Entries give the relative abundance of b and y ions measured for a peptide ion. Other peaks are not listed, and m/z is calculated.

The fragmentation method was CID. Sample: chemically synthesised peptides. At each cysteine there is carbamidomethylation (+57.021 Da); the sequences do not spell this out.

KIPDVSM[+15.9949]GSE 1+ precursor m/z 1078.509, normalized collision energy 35
339.2391 (rel. 1) [b3]
439.1493 (rel. 1) [y4]
454.2660 (rel. 5) [b4]
526.1813 (rel. 4) [y5]
553.3344 (rel. 7) [b5]
625.2498 (rel. 6) [y6]
640.3665 (rel. 3) [b6]
740.2767 (rel. 1) [y7]
787.4019 (rel. 4) [b7]
837.3295 (rel. 100) [y8]
844.4233 (rel. 3) [b8]
931.4553 (rel. 12) [b9]
950.4135 (rel. 13) [y9]

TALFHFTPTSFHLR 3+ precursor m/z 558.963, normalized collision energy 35
173.0921 (rel. 9) [b2]
175.1190 (rel. 2) [y1]
213.1346 (rel. 4) [y3++]
286.1761 (rel. 11) [b3]
286.6688 (rel. 7) [y4++]
288.2030 (rel. 5) [y2]
330.1848 (rel. 10) [y5++]
359.1896 (rel. 1) [b6++]
380.7086 (rel. 3) [y6++]
409.7134 (rel. 3) [b7++]
425.2619 (rel. 22) [y3]
429.2350 (rel. 61) [y7++]
433.2445 (rel. 5) [b4]
458.2398 (rel. 6) [b8++]
479.7589 (rel. 9) [y8++]
508.7636 (rel. 5) [b9++]
553.2931 (rel. 67) [y9++]
570.3035 (rel. 6) [b5]
572.3303 (rel. 15) [y4]
621.8226 (rel. 61) [y10++]
625.8138 (rel. 2) [b11++]
659.3624 (rel. 28) [y5]
694.3433 (rel. 7) [b12++]
695.3568 (rel. 58) [y11++]
717.3719 (rel. 6) [b6]
750.8853 (rel. 7) [b13++]
751.8988 (rel. 100) [y12++]
760.4100 (rel. 10) [y6]
787.4174 (rel. 13) [y13++]
818.4196 (rel. 23) [b7]
857.4628 (rel. 29) [y7]
915.4723 (rel. 1) [b8]
958.5105 (rel. 9) [y8]
1016.5200 (rel. 3) [b9]
1103.5520 (rel. 2) [b10]
1105.5789 (rel. 5) [y9]
1250.6205 (rel. 1) [b11]

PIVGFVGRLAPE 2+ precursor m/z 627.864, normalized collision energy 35
211.1441 (rel. 4) [b2]
245.1132 (rel. 45) [y2]
310.2125 (rel. 3) [b3]
316.1503 (rel. 3) [y3]
367.2340 (rel. 1) [b4]
371.2163 (rel. 1) [y7++]
413.7503 (rel. 2) [b8++]
429.2344 (rel. 1) [y4]
444.7505 (rel. 1) [y8++]
470.2924 (rel. 4) [b9++]
473.2613 (rel. 1) [y9++]
505.8109 (rel. 14) [b10++]
514.3024 (rel. 5) [b5]
522.7955 (rel. 1) [y10++]
554.3373 (rel. 4) [b11++]
579.3375 (rel. 1) [y11++]
585.3355 (rel. 3) [y5]
613.3708 (rel. 6) [b6]
642.3569 (rel. 12) [y6]
670.3923 (rel. 1) [b7]
741.4254 (rel. 9) [y7]
826.4934 (rel. 3) [b8]
888.4938 (rel. 4) [y8]
939.5775 (rel. 7) [b9]
945.5153 (rel. 13) [y9]
1010.6146 (rel. 100) [b10]
1044.5836 (rel. 16) [y10]
1107.6674 (rel. 1) [b11]
1157.6677 (rel. 1) [y11]

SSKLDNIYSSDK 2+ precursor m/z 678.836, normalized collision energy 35
262.1397 (rel. 3) [y2]
303.1663 (rel. 5) [b3]
323.1638 (rel. 1) [b6++]
349.1718 (rel. 7) [y3]
416.2504 (rel. 16) [b4]
436.2038 (rel. 20) [y4]
461.2375 (rel. 2) [b8++]
471.2142 (rel. 1) [y8++]
504.7535 (rel. 1) [b9++]
531.2773 (rel. 24) [b5]
548.2695 (rel. 2) [b10++]
591.8037 (rel. 100) [y10++]
599.2672 (rel. 39) [y5]
605.7830 (rel. 6) [b11++]
635.3197 (rel. 23) [y11++]
645.3203 (rel. 8) [b6]
712.3512 (rel. 12) [y6]
758.4043 (rel. 14) [b7]
826.3941 (rel. 45) [y7]
921.4677 (rel. 10) [b8]
941.4211 (rel. 85) [y8]
1008.4996 (rel. 5) [b9]
1054.5051 (rel. 83) [y9]
1095.5317 (rel. 3) [b10]
1182.6001 (rel. 4) [y10]
1210.5586 (rel. 16) [b11]

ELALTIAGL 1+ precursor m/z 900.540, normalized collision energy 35
260.1605 (rel. 1) [y3]
314.1711 (rel. 6) [b3]
373.2445 (rel. 3) [y4]
427.2551 (rel. 10) [b4]
474.2922 (rel. 20) [y5]
528.3028 (rel. 33) [b5]
587.3763 (rel. 13) [y6]
641.3868 (rel. 75) [b6]
658.4134 (rel. 11) [y7]
712.4240 (rel. 100) [b7]
769.4454 (rel. 79) [b8]
771.4974 (rel. 1) [y8]

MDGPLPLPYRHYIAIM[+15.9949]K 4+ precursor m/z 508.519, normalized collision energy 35
147.1128 (rel. 1) [y1]
204.1198 (rel. 1) [y3++]
247.0747 (rel. 20) [b2]
294.1482 (rel. 2) [y2]
296.1804 (rel. 1) [y5++]
304.0962 (rel. 4) [b3]
377.7120 (rel. 7) [y6++]
401.1489 (rel. 3) [b4]
404.2182 (rel. 1) [y9+++]
407.2323 (rel. 2) [y3]
426.5535 (rel. 2) [b11+++]
436.5692 (rel. 45) [y10+++]
478.2694 (rel. 13) [y4]
480.9079 (rel. 15) [b12+++]
514.2330 (rel. 10) [b5]
518.6026 (rel. 2) [b13+++]
524.2921 (rel. 1) [y8++]
542.2817 (rel. 1) [b14+++]
544.3094 (rel. 7) [y13+++]
570.7972 (rel. 2) [b10++]
576.6603 (rel. 20) [y14+++]
579.9764 (rel. 1) [b15+++]
591.3535 (rel. 6) [y5]
611.2858 (rel. 23) [b6]
639.3266 (rel. 17) [b11++]
654.3501 (rel. 100) [y10++]
710.8921 (rel. 6) [y11++]
720.8583 (rel. 1) [b12++]
724.3698 (rel. 4) [b7]
754.4167 (rel. 2) [y6]
759.4185 (rel. 74) [y12++]
777.4003 (rel. 1) [b13++]
812.9189 (rel. 1) [b14++]
815.9605 (rel. 4) [y13++]
821.4226 (rel. 1) [b8]
864.4869 (rel. 1) [y14++]
869.4609 (rel. 1) [b15++]
891.4757 (rel. 1) [y7]
892.9976 (rel. 1) [y15++]
950.5111 (rel. 1) [y16++]
1140.5870 (rel. 1) [b10]

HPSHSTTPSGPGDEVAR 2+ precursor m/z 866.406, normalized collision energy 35
246.1561 (rel. 1) [y2]
322.1510 (rel. 1) [b3]
345.2245 (rel. 4) [y3]
400.6985 (rel. 1) [y8++]
423.1987 (rel. 2) [b8++]
444.2145 (rel. 1) [y9++]
459.2099 (rel. 1) [b4]
474.2671 (rel. 23) [y4]
492.7409 (rel. 1) [y10++]
495.2254 (rel. 1) [b10++]
543.2647 (rel. 1) [y11++]
543.7518 (rel. 1) [b11++]
546.2419 (rel. 2) [b5]
572.2625 (rel. 1) [b12++]
589.2940 (rel. 1) [y5]
637.3046 (rel. 1) [y13++]
646.3155 (rel. 1) [y6]
647.2896 (rel. 2) [b6]
705.8340 (rel. 27) [y14++]
743.3682 (rel. 9) [y7]
743.8315 (rel. 9) [b15++]
748.3373 (rel. 9) [b7]
749.3500 (rel. 95) [y15++]
797.8764 (rel. 100) [y16++]
800.3897 (rel. 11) [y8]
887.4218 (rel. 4) [y9]
932.4221 (rel. 1) [b9]
984.4745 (rel. 60) [y10]
989.4435 (rel. 3) [b10]
1085.5222 (rel. 13) [y11]
1086.4963 (rel. 5) [b11]
1143.5178 (rel. 1) [b12]
1186.5698 (rel. 15) [y12]
1258.5447 (rel. 10) [b13]
1273.6019 (rel. 23) [y13]
1387.5873 (rel. 2) [b14]
1410.6608 (rel. 62) [y14]
1486.6558 (rel. 1) [b15]
1497.6929 (rel. 89) [y15]
1557.6929 (rel. 2) [b16]
1594.7456 (rel. 2) [y16]